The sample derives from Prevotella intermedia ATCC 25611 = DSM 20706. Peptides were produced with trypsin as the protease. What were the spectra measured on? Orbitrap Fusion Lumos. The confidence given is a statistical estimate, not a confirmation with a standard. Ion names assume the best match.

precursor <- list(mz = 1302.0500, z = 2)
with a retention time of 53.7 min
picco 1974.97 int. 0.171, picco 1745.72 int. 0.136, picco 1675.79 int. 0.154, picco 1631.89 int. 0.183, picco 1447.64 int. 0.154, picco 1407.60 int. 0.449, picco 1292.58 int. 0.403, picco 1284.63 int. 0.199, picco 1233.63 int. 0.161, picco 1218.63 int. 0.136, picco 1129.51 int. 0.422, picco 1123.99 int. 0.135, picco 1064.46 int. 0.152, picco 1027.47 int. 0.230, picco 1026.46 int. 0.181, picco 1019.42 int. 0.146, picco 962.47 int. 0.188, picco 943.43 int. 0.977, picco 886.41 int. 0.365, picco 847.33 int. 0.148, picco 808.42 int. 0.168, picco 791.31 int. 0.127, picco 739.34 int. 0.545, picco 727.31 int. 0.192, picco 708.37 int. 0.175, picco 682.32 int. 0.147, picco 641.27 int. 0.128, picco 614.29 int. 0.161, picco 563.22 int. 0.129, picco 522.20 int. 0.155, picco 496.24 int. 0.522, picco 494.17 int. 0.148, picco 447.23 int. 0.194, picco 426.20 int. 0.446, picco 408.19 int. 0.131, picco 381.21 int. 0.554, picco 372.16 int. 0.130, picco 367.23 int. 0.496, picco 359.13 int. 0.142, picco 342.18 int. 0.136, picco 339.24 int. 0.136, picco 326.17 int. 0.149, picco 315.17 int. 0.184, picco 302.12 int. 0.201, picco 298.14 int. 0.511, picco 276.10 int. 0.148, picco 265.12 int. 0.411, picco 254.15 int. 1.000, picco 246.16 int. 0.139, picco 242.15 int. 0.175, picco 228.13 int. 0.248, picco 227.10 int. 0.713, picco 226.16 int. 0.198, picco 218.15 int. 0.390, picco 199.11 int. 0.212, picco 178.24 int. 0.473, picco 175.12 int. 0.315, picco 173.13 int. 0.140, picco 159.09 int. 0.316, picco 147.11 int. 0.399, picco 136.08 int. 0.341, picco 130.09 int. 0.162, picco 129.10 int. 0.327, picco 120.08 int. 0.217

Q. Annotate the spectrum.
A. 120.08 (Imm-F) | 129.10 (y1-H2O+) | 130.09 (y1-NH3+) | 136.08 (Imm-Y) | 147.11 (y1+) | 159.09 (Imm-W) | 218.15 (y2+) | 265.12 (a2+) | 298.14 (PEA internal) | 359.13 (GWD internal) | 372.16 (b3-H2O+) | 381.21 (y3+) | 426.20 (PEAQ internal) | 494.17 (AQM[Oxidation]M[Oxidation] internal) | 496.24 (y4+) | 522.20 (DYWG internal) | 682.32 (y5+) | 739.34 (y6+) | 847.33 (b7-H2O+) | 886.41 (y7+) | 943.43 (y8+) | 1019.42 (b9-CH4SO+) | 1129.51 (y9+) | 1292.58 (y10+) | 1407.60 (y11+)

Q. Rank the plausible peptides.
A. EYPEAQM[Oxidation]M[Oxidation]AIDYWGFGWDYAK - very high, 99%

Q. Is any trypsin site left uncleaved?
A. Zero.